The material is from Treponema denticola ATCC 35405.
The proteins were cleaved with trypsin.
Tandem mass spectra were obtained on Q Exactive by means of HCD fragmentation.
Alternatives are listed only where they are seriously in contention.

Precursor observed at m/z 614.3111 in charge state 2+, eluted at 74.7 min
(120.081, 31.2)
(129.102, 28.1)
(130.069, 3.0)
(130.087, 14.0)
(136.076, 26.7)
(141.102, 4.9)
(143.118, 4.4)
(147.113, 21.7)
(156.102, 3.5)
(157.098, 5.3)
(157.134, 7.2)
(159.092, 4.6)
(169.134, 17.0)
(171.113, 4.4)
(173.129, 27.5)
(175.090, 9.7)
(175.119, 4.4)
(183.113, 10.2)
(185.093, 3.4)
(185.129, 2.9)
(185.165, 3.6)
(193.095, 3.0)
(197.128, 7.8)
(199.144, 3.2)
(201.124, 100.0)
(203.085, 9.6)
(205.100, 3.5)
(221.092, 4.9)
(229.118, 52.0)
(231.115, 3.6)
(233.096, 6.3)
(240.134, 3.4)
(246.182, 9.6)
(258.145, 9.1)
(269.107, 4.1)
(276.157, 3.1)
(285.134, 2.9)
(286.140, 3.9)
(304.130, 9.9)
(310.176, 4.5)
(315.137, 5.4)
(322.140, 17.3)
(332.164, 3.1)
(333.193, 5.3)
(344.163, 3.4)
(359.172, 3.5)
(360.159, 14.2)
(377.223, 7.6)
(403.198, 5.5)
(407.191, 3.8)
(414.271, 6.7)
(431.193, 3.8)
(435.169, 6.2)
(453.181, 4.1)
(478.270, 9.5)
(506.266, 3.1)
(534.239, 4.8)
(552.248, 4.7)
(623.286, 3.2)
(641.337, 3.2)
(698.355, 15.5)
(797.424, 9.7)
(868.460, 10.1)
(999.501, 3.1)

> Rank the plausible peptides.
DLMAVGYTMVK, probability 0.99

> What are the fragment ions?
129.102	y(1)-H2O
130.087	y(1)-NH3
136.076	immonium Y
143.118	internal-AV-CO
147.113	y(1)
157.098	internal-VG
171.113	internal-AV
175.090	internal-MA-CO
193.095	internal-GY-CO
201.124	a(2)
203.085	internal-MA
205.100	internal-TM-CO
221.092	internal-GY
229.118	b(2)
231.115	internal-MV
233.096	internal-TM
246.182	y(2)
304.130	internal-GYT-H2O
322.140	internal-GYT
332.164	a(3)
360.159	b(3)
377.223	y(3)
403.198	a(4)
431.193	b(4)
453.181	internal-GYTM
478.270	y(4)
641.337	y(5)
698.355	y(6)
797.424	y(7)
868.460	y(8)
999.501	y(9)

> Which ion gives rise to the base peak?
m/z 201.124 is assigned as a(2), that is, the first 2 residues (DL), charge 1+, minus CO.

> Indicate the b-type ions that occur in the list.
b2, b3 and b4.

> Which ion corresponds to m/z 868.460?
It is y(8) at m/z 868.460: the last 8 residues (AVGYTMVK), charge 1+.

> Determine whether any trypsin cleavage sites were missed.
It has none.